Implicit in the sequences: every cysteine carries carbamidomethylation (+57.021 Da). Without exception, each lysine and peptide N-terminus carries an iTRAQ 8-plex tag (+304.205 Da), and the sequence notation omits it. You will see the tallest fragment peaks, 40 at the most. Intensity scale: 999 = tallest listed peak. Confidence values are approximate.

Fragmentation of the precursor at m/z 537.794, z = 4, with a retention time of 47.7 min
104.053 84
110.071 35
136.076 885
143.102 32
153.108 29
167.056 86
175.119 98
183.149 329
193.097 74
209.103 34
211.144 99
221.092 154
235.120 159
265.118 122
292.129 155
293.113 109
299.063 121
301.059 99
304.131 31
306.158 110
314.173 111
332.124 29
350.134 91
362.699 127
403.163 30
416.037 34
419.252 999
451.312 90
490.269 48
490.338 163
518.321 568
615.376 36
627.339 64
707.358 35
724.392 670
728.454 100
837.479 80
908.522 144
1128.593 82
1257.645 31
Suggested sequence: NVPIYEGYALPHAIMR
Probability correct: 0.99
Also possible: none in contention
Molecular formula: C92[13C]7H154N25[15N]O25S | Calculated mass: 2147.1504 Da | Precursor neutral mass: 2147.147 Da | Peptide ends: one end was not made by the enzyme
Ions assigned:
| m/z | ion |
|---|---|
| 104.05 | imm. M |
| 110.07 | imm. H |
| 136.08 | imm. Y |
| 175.12 | y_1 |
| 183.15 | PI-CO internal |
| 193.10 | GY-CO internal |
| 209.10 | HA internal |
| 211.14 | PI internal |
| 221.09 | GY internal |
| 235.12 | PH internal |
| 265.12 | YE-CO internal |
| 292.13 | GYA internal |
| 293.11 | YE internal |
| 306.16 | y_2 |
| 314.17 | y_5++ |
| 332.12 | YEG-H2O internal |
| 350.13 | YEG internal |
| 362.70 | y_6++ |
| 419.25 | b_1 |
| 490.34 | a_2 |
| 518.32 | b_2 |
| 615.38 | b_3 |
| 627.34 | y_5 |
| 707.36 | y_6-NH3 |
| 724.39 | y_6 |
| 728.45 | b_4 |
| 837.48 | y_7 |
| 908.52 | y_8 |
| 1128.59 | y_10 |
| 1257.65 | y_11 |

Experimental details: For digestion, trypsin was used. The peptides were measured on Q Exactive.